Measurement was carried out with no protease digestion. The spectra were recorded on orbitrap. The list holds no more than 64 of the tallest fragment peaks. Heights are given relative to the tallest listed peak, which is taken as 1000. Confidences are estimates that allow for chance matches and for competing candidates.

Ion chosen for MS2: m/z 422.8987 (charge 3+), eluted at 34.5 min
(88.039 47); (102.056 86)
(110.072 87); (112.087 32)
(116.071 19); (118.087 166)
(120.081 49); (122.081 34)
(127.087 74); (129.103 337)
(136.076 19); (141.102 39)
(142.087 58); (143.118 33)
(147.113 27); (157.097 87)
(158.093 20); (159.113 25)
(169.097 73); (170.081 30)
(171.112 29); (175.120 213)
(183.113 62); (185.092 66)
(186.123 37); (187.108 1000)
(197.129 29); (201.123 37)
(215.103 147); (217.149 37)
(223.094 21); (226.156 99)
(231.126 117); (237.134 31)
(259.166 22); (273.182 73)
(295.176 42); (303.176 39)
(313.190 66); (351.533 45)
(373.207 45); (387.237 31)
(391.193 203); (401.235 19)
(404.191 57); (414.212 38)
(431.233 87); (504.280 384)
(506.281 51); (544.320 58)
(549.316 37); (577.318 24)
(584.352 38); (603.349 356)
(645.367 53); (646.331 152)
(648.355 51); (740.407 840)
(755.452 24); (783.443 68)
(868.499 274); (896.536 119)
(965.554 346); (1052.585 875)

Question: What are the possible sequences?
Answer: DVSPKHVLSER (99%)

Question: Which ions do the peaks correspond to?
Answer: 88.04 [a1]; 102.06 [imm E]; 110.07 [imm H]; 112.09 [imm R-NH3]; 157.10 [int. SP-CO]; 158.09 [y1-NH3]; 175.12 [y1]; 183.11 [int. LS-H2O]; 185.09 [int. SP]; 187.11 [a2]; 201.12 [int. LS]; 215.10 [b2]; 226.16 [int. PK]; 237.13 [int. HV]; 295.18 [int. SPK-H2O]; 313.19 [int. SPK]; 351.53 [y9³⁺]; 373.21 [b7-H2O²⁺]; 391.19 [y3]; 504.28 [y4]; 603.35 [y5]; 646.33 [b6-H2O]; 740.41 [y6]; 868.50 [y7]; 965.55 [y8]; 1052.59 [y9]